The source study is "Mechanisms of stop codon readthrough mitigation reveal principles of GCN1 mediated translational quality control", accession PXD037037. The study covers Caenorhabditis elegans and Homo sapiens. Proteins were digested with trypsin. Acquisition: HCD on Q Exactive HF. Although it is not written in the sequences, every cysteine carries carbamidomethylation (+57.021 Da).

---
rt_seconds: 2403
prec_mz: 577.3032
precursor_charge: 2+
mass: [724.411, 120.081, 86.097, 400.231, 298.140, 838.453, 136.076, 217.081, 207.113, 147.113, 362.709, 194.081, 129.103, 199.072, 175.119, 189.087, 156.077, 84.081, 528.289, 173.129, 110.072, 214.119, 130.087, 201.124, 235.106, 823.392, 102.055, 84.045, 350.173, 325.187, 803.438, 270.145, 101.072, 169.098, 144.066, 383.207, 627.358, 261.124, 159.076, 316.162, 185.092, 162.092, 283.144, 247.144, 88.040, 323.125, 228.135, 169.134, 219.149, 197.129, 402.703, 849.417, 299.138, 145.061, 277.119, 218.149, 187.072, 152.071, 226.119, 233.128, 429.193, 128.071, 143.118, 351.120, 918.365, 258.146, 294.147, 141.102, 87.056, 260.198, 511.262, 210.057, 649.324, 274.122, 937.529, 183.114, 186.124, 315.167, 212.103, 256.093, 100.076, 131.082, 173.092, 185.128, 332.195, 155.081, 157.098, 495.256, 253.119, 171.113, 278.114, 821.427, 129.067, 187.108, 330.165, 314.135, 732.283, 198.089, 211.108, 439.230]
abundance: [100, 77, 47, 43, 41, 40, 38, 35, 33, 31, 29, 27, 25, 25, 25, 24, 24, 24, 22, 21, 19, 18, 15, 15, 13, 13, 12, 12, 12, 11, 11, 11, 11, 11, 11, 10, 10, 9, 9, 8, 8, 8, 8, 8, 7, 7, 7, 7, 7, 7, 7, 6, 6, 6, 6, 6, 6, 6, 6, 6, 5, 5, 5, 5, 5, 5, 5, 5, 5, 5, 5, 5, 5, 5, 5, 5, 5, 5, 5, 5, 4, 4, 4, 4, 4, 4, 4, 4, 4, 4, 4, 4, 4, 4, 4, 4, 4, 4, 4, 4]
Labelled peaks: {"175.119": "y1", "400.231": "y3", "528.289": "y4", "627.358": "y5", "724.411": "y6", "362.709": "y6^2+", "838.453": "y7", "937.529": "y8", "217.081": "b2", "383.207": "y3-NH3", "511.262": "y4-NH3", "821.427": "y7-NH3", "199.072": "b2-H2O", "298.140": "b3-H2O", "88.040": "a1", "189.087": "a2", "315.167": "TVN internal", "325.187": "PVQ internal", "439.230": "NPVQ internal", "84.045": "imm Q-NH3", "87.056": "imm N", "101.072": "imm Q"}
Suggested sequence: DTVNPVQPQR
ID confidence: 99%
PTMs: none | Explained intensity: 37% | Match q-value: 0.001 | Source protein: Ras-related protein Rab-10 (rab-10, Q94148) | Protein positions: 184-193 | Organism: Caenorhabditis elegans | Precursor neutral mass: 1152.592 Da | Residues whose order the peaks leave open: D1-T2, P8-Q9